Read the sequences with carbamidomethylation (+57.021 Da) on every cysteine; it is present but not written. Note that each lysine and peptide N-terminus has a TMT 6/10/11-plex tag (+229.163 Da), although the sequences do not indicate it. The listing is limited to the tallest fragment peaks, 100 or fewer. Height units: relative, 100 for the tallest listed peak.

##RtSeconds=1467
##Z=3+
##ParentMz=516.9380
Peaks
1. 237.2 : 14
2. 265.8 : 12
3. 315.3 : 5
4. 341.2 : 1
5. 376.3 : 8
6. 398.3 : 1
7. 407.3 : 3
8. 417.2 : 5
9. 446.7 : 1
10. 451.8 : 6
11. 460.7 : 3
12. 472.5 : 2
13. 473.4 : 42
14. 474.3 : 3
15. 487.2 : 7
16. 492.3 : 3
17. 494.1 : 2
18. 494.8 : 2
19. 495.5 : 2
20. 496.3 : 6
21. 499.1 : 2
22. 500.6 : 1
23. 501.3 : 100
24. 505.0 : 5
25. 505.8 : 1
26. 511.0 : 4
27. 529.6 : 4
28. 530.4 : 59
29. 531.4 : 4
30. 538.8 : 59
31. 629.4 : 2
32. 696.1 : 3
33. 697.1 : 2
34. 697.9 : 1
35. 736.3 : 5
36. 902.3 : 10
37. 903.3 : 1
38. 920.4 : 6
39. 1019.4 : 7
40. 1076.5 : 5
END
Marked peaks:
237.2 y2^2
265.8 y3^2
315.3 y4^2
376.3 y1
407.3 y6^2
417.2 b5^2
451.8 b6-H2O^2
460.7 b6^2
473.4 y2
474.3 y2 M+1
501.3 b7-H2O^2
511.0 prec-H2O^3
530.4 y3
531.4 y3 M+1
538.8 b8^2
629.4 y4
736.3 b4
902.3 b6-H2O
903.3 b6-H2O M+1
920.4 b6
1019.4 b7
1076.5 b8
Proposed sequence: EM(ox)DDPSVGPK [99%]
Modifications: oxidation on M2 | Molecular formula: C60[13C]8H111N13[15N]2O23S | Precursor error: +0.9 ppm | Matched intensity: 89% | Taxon: Homo sapiens | Observed mass: 1547.792 Da | Order not fixed by the main ion series: E1-D4

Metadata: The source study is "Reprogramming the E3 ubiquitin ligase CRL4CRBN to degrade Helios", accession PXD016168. This one is from Homo sapiens. Conditions of this sample: run type: fraction series; strain: Jurkat; material: cells; health: T-cell acute lymphoblastic leukemia cell line; time: 4 hours; tmt channels: vehicle (DMSO) x3, ALV1 1 µM, ALV2 1 µM; fraction: 6. Proteins were subjected to digestion with trypsin. For these measurements the instrument was Orbitrap Fusion Lumos and fragmentation was done by CID. Expect fragment mass errors of up to 0.5 m/z.